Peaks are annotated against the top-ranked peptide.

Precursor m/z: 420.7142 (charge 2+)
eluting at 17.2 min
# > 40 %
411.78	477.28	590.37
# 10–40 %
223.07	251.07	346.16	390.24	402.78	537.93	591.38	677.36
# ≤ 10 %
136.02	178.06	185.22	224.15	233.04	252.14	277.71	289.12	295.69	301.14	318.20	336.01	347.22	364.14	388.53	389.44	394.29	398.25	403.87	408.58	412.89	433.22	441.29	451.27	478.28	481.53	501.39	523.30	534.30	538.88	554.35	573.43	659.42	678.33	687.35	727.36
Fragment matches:
- 223.07: a(2)
- 233.04: b(2)-H2O
- 251.07: b(2)
- 289.12: y(2)
- 295.69: y(5)^2
- 346.16: b(3)-H2O
- 364.14: b(3)
- 390.24: y(3)
- 411.78: p-H2O^2
- 433.22: b(4)-H2O
- 451.27: b(4)
- 477.28: y(4)
- 478.28: y(4) M+1
- 590.37: y(5)
- 591.38: y(5) M+1
- 659.42: y(6)-H2O
- 677.36: y(6)
- 678.33: y(6) M+1
Potential peptides:
1) YSISTNR [0.99]
Elemental formula: C35H57N11O13 | Calculated mass: 839.4137 Da | Precursor mass error: +0.1 ppm | Cleavages seen: 5 of 6 | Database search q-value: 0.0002 | Measured neutral mass: 839.414 Da | Order not shown by the fragments: N6-R7

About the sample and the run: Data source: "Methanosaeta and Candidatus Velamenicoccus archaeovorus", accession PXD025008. Sample details: run type: fraction series; organism: Methanosaeta and Candidatus Velamenicoccus archaeovorus (enrichment culture); material: cells; medium: methanogenic medium with limonene as carbon source; extract: 10 000 S pellet (10kS cells); fraction: gel slice 02. Protein cleavage by trypsin. Spectra were recorded on LTQ Orbitrap Velos using CID fragmentation. Expect fragment mass errors of up to 0.5 m/z.